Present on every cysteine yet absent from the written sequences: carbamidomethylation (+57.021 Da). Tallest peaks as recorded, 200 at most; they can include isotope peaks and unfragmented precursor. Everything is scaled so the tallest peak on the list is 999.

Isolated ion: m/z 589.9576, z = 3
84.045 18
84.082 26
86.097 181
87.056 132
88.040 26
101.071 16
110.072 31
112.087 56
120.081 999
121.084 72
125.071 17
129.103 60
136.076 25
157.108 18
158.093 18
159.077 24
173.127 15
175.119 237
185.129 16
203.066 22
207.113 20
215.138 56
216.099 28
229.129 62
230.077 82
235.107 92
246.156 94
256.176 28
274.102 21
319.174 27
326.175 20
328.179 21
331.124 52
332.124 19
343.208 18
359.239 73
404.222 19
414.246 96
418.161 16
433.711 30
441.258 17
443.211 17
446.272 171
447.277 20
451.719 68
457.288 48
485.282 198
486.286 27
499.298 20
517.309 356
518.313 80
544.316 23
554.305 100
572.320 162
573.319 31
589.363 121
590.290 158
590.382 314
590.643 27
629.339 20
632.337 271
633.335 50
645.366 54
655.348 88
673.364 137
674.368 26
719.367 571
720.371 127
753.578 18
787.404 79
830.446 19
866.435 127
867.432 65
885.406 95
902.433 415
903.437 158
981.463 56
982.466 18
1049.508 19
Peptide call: RVGTASTNDFSDASLAR
Est. probability: 0.99
Monoisotopic mass: 1766.8547 Da; Bonds covered: 14 of 16; Taxon: Caulobacter vibrioides; Order not fixed by the main ion series: R1-V2, G3-T4
Explained peaks: 175.119: y1; 246.156: y2; 359.239: y3; 446.272: y4; 517.309: y5; 632.337: y6; 719.367: y7; 866.435: y8; 981.463: y9; 256.176: b2; 414.246: b4; 485.282: b5; 572.320: b6; 673.364: b7; 787.404: b8; 902.433: b9; 451.719: b9^2; 1049.508: b10; 157.108: y1-H2O; 158.093: y1-NH3; 229.129: y2-NH3; 499.298: y5-H2O; 120.081: b2-NH3^2; 554.305: b6-H2O; 655.348: b7-H2O; 328.179: b7-H2O^2; 885.406: b9-NH3; 443.211: b9-NH3^2; 457.288: a5; 544.316: a6; 645.366: a7; 159.077: int GT; 185.129: int LA; 203.066: int SD; 207.113: int FS-CO; 216.099: int TN; 230.077: int ND; 235.107: int FS; 274.102: int SDA; 331.124: int TND; 86.097: imm. L/I; 87.056: imm. N; 88.040: imm. D; 112.087: imm. R-NH3; 332.124: int TND M+1; 447.277: y4 M+1; 486.286: b5 M+1; 518.313: y5 M+1; 573.319: b6 M+1; 633.335: y6 M+1; 674.368: b7 M+1; 720.371: y7 M+1; 867.432: y8 M+1; 903.437: b9 M+1; 982.466: y9 M+1

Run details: Sample organism: Caulobacter vibrioides. Sample conditions: strain: NA1000 derivative; material: cells; extract: anti-FLAG co-immunoprecipitation after formaldehyde crosslinking. Enzyme: trypsin. Measured on Q Exactive Plus (HCD).